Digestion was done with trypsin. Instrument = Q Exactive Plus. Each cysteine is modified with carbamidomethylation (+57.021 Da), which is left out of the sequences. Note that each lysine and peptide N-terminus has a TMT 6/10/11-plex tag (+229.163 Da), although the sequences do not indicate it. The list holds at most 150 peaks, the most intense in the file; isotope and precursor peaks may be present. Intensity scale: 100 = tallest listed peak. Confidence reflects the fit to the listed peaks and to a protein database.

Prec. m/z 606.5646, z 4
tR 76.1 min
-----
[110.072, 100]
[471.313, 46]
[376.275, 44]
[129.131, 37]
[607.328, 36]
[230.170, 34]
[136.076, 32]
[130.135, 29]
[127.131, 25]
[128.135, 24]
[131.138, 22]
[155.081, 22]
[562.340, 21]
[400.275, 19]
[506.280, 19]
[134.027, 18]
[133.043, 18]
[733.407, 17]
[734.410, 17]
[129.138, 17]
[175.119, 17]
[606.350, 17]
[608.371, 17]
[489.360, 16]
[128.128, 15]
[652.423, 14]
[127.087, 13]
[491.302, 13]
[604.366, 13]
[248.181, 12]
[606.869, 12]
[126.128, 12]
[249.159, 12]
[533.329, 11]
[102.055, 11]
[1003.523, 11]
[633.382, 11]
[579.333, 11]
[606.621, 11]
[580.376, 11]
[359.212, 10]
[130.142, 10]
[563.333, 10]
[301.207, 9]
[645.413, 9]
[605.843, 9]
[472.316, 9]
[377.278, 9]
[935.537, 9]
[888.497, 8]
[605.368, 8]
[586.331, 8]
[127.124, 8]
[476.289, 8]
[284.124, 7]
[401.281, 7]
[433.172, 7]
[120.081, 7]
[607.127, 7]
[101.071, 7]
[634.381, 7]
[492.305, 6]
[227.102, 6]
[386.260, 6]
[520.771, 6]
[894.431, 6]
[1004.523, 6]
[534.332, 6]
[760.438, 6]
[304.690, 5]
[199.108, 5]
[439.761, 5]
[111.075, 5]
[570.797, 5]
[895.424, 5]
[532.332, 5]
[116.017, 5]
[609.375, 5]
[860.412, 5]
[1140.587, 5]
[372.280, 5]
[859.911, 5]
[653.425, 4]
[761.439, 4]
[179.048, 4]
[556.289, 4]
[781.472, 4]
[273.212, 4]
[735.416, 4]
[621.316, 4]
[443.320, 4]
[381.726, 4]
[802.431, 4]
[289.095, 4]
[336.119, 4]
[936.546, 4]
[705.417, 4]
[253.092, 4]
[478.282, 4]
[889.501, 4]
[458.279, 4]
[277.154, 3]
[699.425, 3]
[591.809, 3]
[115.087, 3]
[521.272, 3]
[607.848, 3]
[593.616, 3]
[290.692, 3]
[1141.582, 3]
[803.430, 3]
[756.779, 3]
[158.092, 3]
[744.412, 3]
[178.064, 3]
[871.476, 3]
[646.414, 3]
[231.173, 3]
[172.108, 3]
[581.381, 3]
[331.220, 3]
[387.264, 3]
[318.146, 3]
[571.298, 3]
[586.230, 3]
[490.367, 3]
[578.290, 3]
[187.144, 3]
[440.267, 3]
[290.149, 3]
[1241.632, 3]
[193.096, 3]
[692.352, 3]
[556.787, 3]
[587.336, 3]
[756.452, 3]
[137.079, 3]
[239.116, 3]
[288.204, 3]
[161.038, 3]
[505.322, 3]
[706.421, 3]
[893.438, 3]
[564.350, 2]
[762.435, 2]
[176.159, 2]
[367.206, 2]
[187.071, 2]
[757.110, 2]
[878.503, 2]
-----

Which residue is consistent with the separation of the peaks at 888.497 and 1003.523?
The separation is 115.026, consistent with aspartate (D) at residue mass 115.027.

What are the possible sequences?
AVAHPGYN(+0.98)AATHDQDIMLLR
How sure: good, 95%

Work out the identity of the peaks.
  101.071 imm Q
  110.072 imm H
  111.075 imm H isotope
  126.128 reporter
  127.087 int. PG-CO
  127.124 reporter
  127.131 reporter
  128.128 reporter
  128.135 reporter
  129.131 reporter
  129.138 reporter
  130.135 reporter
  130.142 reporter
  131.138 reporter
  136.076 imm Y
  137.079 imm Y isotope
  155.081 int. PG
  158.092 y1-NH3
  175.119 y1
  187.071 int. N(+0.98)A
  230.170 tag ion
  231.173 tag ion isotope
  239.116 int. TH
  253.092 int. HD
  273.212 a1
  288.204 y2
  301.207 b1
  304.690 b4++
  318.146 int. PGY
  336.119 int. GYN(+0.98)
  372.280 a2
  381.726 b6++
  400.275 b2
  401.281 b2 isotope
  433.172 int. PGYN(+0.98)
  443.320 a3
  471.313 b3
  472.316 b3 isotope
  520.771 b8++
  521.272 b8++ isotope
  532.332 y4
  556.289 b9++
  556.787 b9++ isotope
  570.797 y9++
  571.298 y9++ isotope
  580.376 a4
  581.381 a4 isotope
  591.809 b10++
  593.616 b15+++
  608.371 b4
  609.375 b4 isotope
  621.316 y10++
  645.413 y5
  646.414 y5 isotope
  692.352 y12++
  705.417 b5
  706.421 b5 isotope
  760.438 y6
  761.439 y6 isotope
  859.911 y15++
  860.412 y15++ isotope
  871.476 y7-NH3
  888.497 y7
  889.501 y7 isotope
  1003.523 y8
  1004.523 y8 isotope
  1140.587 y9
  1141.582 y9 isotope
  1241.632 y10

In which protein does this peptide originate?
Kallikrein related peptidase 6 (KLK5, A0A8I3NMC1), residues 149 to 168; the same sequence is also encoded elsewhere (other genes: 1).

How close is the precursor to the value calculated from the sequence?
From the calculated m/z, 606.5639, an error of +1.1 ppm follows.

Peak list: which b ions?
b1, b2, b3, b4, b5, b6, b8, b9, b10 and b15.

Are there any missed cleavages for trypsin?
None present.